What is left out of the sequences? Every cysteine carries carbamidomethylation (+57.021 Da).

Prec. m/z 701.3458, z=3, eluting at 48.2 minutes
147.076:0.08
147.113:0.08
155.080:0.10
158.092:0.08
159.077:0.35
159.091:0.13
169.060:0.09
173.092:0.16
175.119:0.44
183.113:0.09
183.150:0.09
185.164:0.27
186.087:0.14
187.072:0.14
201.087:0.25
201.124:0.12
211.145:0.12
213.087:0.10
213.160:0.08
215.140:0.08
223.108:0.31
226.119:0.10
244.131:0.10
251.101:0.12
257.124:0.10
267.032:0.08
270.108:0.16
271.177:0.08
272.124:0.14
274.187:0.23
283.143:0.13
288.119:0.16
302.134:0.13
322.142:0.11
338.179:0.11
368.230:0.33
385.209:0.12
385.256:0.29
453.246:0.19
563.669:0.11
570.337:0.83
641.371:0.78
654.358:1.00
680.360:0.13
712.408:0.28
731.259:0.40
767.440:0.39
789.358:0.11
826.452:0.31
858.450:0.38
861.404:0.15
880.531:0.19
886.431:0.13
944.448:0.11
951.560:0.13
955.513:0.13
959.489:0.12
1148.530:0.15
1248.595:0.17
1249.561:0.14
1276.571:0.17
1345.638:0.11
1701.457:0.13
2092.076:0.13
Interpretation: DATEAIREFDGANAAGQPIR
ID confidence: confident, 99%
Formula: C88H140N28O32; Intensity explained: 40%; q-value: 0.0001; Species: Madurella mycetomatis; Neutral mass: 2101.016 Da
Fragment assignments: 158.092: y1-NH3; 159.077: a2; 169.060: b2-H2O; 175.119: y1; 187.072: b2; 257.124: internal ANA; 270.108: b3-H2O; 271.177: y2-NH3; 288.119: b3; 302.134: internal ATE; 368.230: y3-NH3; 385.256: y3; 570.337: y5; 641.371: y6; 712.408: y7; 826.452: y8; 886.431: b8; 1148.530: b10; 1276.571: b12; 1345.638: y13

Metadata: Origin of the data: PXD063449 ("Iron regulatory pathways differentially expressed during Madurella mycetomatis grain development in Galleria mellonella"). Source species: Madurella mycetomatis. Conditions of this sample: strain: MM55; material: mycelia; treatment: iron limitation; time: 7 days; medium: iron-deplete yeast nitrogen base with glucose and glutamine, pH 6.5; extract: SDS lysate, FASP tryptic digest. The proteins had been digested by trypsin. Which instrument and fragmentation? Q Exactive and HCD.